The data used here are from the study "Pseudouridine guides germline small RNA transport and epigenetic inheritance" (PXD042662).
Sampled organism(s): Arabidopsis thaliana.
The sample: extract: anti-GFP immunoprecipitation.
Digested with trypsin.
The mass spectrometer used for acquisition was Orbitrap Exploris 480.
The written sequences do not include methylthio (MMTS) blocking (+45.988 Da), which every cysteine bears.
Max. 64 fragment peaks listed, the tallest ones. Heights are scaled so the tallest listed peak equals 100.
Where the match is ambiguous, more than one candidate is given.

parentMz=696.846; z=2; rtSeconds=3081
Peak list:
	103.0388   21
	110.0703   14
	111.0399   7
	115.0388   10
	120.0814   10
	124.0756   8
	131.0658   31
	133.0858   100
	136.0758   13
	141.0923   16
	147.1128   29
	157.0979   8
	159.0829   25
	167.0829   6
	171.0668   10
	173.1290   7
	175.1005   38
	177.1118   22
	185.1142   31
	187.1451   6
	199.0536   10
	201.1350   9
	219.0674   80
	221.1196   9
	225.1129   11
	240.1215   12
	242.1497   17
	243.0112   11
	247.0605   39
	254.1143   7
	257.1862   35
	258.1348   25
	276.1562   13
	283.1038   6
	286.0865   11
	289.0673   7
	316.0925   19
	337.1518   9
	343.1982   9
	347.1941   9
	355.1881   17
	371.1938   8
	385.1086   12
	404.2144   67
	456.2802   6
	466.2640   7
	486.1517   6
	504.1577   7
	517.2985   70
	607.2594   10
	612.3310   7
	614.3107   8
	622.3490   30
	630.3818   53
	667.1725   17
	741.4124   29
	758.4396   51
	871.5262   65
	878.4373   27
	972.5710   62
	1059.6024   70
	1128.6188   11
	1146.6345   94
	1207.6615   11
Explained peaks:
- 147.1128: y1+
- 276.1562: y2+
- 347.1941: y3+
- 404.2144: y4+
- 517.2985: y5+
- 630.3818: y6+
- 758.4396: y7+
- 871.5262: y8+
- 972.5710: y9+
- 1059.6024: y10+
- 1146.6345: y11+
- 622.3490: y12++
- 247.0605: b2+
- 741.4124: y7-NH3+
- 1128.6188: y11-H2O+
- 504.1577: b5-H2O+
- 242.1497: internal-LQ
- 343.1982: internal-TLQ
- 371.1938: internal-LGAE
- 456.2802: internal-TLQI
- 614.3107: internal-PSSTLQ
Potential peptides:
- CPSSTLQILGAEK, secure, 99%
Modified residues: only the fixed ones | Share of listed intensity explained: 50% | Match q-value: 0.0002 | Order taken from the database: none